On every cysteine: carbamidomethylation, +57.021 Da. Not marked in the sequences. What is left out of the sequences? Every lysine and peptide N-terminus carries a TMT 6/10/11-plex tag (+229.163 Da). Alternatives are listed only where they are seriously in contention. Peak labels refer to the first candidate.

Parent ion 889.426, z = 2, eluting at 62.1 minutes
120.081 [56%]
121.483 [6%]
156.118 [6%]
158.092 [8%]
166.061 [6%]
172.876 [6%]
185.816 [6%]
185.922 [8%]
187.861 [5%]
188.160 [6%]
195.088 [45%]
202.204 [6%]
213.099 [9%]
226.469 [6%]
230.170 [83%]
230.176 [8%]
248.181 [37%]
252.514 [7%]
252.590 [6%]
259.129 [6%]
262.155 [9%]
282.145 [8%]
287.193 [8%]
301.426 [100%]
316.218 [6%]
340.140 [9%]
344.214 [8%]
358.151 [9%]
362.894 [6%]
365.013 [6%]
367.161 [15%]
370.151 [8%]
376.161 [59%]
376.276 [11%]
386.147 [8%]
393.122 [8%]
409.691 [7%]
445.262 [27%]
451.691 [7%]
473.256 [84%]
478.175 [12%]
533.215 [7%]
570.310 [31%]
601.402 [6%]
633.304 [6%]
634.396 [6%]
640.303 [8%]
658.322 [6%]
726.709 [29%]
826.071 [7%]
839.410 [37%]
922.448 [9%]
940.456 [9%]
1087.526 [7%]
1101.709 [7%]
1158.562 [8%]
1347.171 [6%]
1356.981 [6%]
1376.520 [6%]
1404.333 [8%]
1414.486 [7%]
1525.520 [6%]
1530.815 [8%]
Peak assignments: {"imm F": 120.081, "cleaved tag": 230.170, "b1": 287.193, "a2": 316.218, "b2": 344.214, "y3-H2O": 358.151, "internal-PPGD": 367.161, "y3": 376.161, "a3": 445.262, "b3": 473.256, "b4": 570.310, "b7": 839.410, "b8-H2O": 922.448, "b8": 940.456, "b9": 1087.526, "b10": 1158.562}
Best candidate: GGEPPGDTFAPFHGY
How sure: almost certain, 99%
Chemical formula: C80[13C]4H113N18[15N]O24 | Theoretical neutral mass: 1776.8310 Da | Explained intensity: 47% | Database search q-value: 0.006 | Protein: Ras/Rap GTPase-activating protein SynGAP (Syngap1, F6SEU4) | Taxon: Mus musculus | Precursor neutral mass: 1776.837 Da | Stretches of unproven order: P5-D7, P11-F12, H13-Y15

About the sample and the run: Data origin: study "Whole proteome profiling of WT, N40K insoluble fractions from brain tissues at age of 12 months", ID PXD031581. The sample comes from Mus musculus. Recorded for this sample: run type: fraction series; material: hippocampus; time: 12 months of age; extract: RIPA-insoluble fraction (8 M urea, 2% SDS); tmt mix: wild type and N40K transgenic; fraction: 35. Digestion of the proteins employed trypsin. Recorded with HCD fragmentation (instrument: Q Exactive HF).